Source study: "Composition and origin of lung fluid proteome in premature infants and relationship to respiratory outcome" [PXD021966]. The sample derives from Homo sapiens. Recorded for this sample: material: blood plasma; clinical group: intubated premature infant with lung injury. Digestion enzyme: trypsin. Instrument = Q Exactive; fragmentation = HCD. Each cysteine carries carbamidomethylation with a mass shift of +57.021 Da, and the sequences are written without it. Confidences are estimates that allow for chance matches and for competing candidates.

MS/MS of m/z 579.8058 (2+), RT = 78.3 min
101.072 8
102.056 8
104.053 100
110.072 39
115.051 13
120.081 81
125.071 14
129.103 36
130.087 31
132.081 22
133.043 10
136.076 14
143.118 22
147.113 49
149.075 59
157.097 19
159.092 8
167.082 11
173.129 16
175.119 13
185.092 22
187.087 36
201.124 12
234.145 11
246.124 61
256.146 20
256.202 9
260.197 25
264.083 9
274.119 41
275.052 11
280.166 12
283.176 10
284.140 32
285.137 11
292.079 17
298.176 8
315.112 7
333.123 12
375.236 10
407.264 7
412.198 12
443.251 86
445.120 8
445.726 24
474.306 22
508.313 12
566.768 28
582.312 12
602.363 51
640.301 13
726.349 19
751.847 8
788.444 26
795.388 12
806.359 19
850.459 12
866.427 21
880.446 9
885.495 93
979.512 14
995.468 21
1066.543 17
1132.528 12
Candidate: SWPWQVSLR
How sure: 99%
Next best: nothing close
Elemental formula: C55H79N15O13 | Precursor mass error: -1.0 ppm | Explained intensity: 29% | Bond coverage: 6 of 8 | Specificity: one end was not made by the enzyme
Peak identities: 885.495 [y7], 443.251 [y7(2+)], 246.124 [a2], 602.363 [y5], 274.119 [b2], 788.444 [y6], 474.306 [y4], 175.119 [y1], 412.198 [internal PWQ], 375.236 [y3], 159.092 [W immonium], 101.072 [Q immonium]